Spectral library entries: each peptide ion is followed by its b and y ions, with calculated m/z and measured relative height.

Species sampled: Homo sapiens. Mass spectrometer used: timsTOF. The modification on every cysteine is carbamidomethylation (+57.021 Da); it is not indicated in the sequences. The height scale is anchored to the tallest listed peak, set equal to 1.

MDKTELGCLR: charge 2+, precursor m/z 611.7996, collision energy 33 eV
BEGIN PEAKS
375.1697;0.67 <b3>
448.2337;0.33 <y3>
505.2551;0.56 <y4>
605.2599;0.51 <b5>
618.3392;0.61 <y5>
718.3440;0.39 <b6>
747.3818;0.78 <y6>
848.4294;1.00 <y7>
935.3961;0.30 <b8>
976.5244;0.35 <y8>
1091.5514;0.57 <y9>
END PEAKS

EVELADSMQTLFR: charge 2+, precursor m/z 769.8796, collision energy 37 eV
BEGIN PEAKS
229.1183;0.36 <b2>
322.1874;0.72 <y2>
358.1609;1.00 <b3>
435.2714;0.49 <y3>
471.2449;0.65 <b4>
536.3191;0.24 <y4>
542.2820;0.69 <b5>
657.3090;0.37 <b6>
664.3777;0.42 <y5>
744.3410;0.59 <b7>
795.4182;0.63 <y6>
875.3815;0.41 <b8>
882.4502;0.66 <y7>
997.4772;0.50 <y8>
1003.4401;0.63 <b9>
1068.5143;0.30 <y9>
1181.5983;0.57 <y10>
1310.6409;0.36 <y11>
END PEAKS

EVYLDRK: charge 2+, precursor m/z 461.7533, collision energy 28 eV
BEGIN PEAKS
229.1183;0.40 <b2>
303.2139;0.31 <y2>
392.1816;0.39 <b3>
418.2408;1.00 <y3>
531.3250;0.56 <y4>
694.3882;0.76 <y5>
776.3937;0.29 <b6>
793.4567;0.08 <y6>
END PEAKS

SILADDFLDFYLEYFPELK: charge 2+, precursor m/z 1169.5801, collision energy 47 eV
BEGIN PEAKS
389.2395;0.85 <y3>
486.2922;0.98 <y4>
500.2715;0.93 <b5>
615.2985;0.71 <b6>
762.3668;0.28 <b7>
875.4509;0.75 <b8>
925.4666;0.38 <y7>
990.4778;1.00 <b9>
1038.5507;0.48 <y8>
END PEAKS